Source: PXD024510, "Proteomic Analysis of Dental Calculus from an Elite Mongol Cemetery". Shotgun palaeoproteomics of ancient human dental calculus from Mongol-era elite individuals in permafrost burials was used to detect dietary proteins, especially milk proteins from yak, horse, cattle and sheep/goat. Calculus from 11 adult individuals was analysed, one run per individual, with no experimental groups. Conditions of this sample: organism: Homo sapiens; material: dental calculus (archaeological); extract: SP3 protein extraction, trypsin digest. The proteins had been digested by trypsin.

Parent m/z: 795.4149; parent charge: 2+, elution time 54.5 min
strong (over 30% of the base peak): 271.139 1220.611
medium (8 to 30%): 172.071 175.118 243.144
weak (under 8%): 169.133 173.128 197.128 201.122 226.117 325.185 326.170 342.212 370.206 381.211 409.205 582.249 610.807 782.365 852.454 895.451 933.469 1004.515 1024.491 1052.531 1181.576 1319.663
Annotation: VP-CO internal at 169.13, b2+ at 172.07, TV-CO internal at 173.13, y1+ at 175.12, VP internal at 197.13, TV internal at 201.12, a3+ at 243.14, b3+ at 271.14, PVE internal at 326.17, a4+ at 342.21, b4+ at 370.21, y4+ at 582.25, y10++ at 610.81, y6+ at 782.37, y7+ at 895.45, y8+ at 1024.49, y10+ at 1220.61, y11+ at 1319.66
Best hit: GNVVPVEITVYEDR 0.99
Modified residues: none | Theoretical neutral mass: 1588.8097 Da | Mass error: +3.5 ppm | Explained intensity: 93% | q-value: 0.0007 | Neutral mass: 1588.815 Da | Order not fixed by the main ion series: G1-N2, P5-V6, T9-V10, Y11-D13